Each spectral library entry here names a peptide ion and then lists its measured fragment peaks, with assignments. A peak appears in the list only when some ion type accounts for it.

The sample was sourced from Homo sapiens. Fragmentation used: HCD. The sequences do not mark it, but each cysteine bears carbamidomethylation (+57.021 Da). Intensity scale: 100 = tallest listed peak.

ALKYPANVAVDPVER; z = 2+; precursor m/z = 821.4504
mz[136.075] = 6 (imm Y)
mz[141.102] = 2 (int(PA-CO))
mz[157.133] = 10 (a2)
mz[169.097] = 3 (int(PA))
mz[175.118] = 13 (y1)
mz[185.128] = 6 (b2)
mz[197.128] = 2 (int(PV))
mz[233.128] = 2 (int(YP-CO))
mz[242.185] = 4 (int(LK))
mz[261.124] = 3 (int(YP))
mz[264.171] = 2 (int(KY-CO))
mz[283.140] = 5 (int(PAN))
mz[292.165] = 5 (int(KY))
mz[295.212] = 2 (b3-H2O)
mz[313.222] = 16 (b3)
mz[382.208] = 6 (int(PANV))
mz[448.291] = 7 (a4)
mz[453.244] = 3 (int(PANVA))
mz[458.275] = 19 (b4-H2O)
mz[476.285] = 64 (b4)
mz[483.255] = 3 (y4-NH3)
mz[500.282] = 98 (y4)
mz[552.315] = 2 (int(PANVAV))
mz[583.813] = 5 (y11 2+)
mz[615.309] = 7 (y5)
mz[665.343] = 5 (y12 2+)
mz[665.845] = 5 (y12 2+ isotope)
mz[714.377] = 6 (y6)
mz[729.386] = 5 (y13 2+)
mz[785.413] = 17 (y7)
mz[785.930] = 2 (y14 2+)
mz[884.487] = 5 (y8)
mz[998.529] = 6 (y9)
mz[1069.564] = 7 (y10)
mz[1142.623] = 3 (b11)
mz[1166.614] = 100 (y11)
mz[1329.679] = 18 (y12)
Probability: 99%

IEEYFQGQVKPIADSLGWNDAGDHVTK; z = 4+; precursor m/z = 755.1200
mz[110.071] = 14 (imm H)
mz[120.081] = 88 (imm F)
mz[129.102] = 68 (y1-H2O)
mz[130.086] = 11 (y1-NH3)
mz[136.075] = 98 (imm Y)
mz[147.112] = 18 (y1)
mz[159.091] = 96 (imm W)
mz[173.128] = 13 (int(SL-CO))
mz[183.149] = 31 (int(PI-CO))
mz[186.087] = 12 (int(QG))
mz[200.139] = 10 (int(QV-CO))
mz[201.123] = 25 (int(SL))
mz[211.144] = 17 (int(PI))
mz[215.139] = 100 (a2)
mz[228.134] = 16 (int(QV))
mz[241.081] = 5 (int(EE-H2O))
mz[243.134] = 87 (b2)
mz[248.160] = 19 (y2)
mz[259.092] = 10 (int(EE))
mz[265.118] = 17 (int(EY-CO))
mz[276.133] = 13 (int(FQ))
mz[293.112] = 12 (int(EY))
mz[347.227] = 5 (y3)
mz[372.175] = 14 (b3)
mz[397.206] = 13 (int(PIAD))
mz[478.724] = 8 (y9 2+)
mz[484.290] = 20 (y4)
mz[563.251] = 9 (y10-NH3 2+)
mz[600.271] = 9 (y11 2+)
mz[656.335] = 20 (y6)
mz[727.371] = 32 (y7)
mz[842.402] = 24 (y8)
mz[898.436] = 10 (y17 2+)
mz[939.425] = 11 (y9-NH3)
mz[956.437] = 46 (y9)
mz[1104.552] = 11 (y21 2+)
mz[1142.516] = 15 (y10)
mz[1182.523] = 10 (y11-NH3)
mz[1199.543] = 49 (y11)
Probability: 99%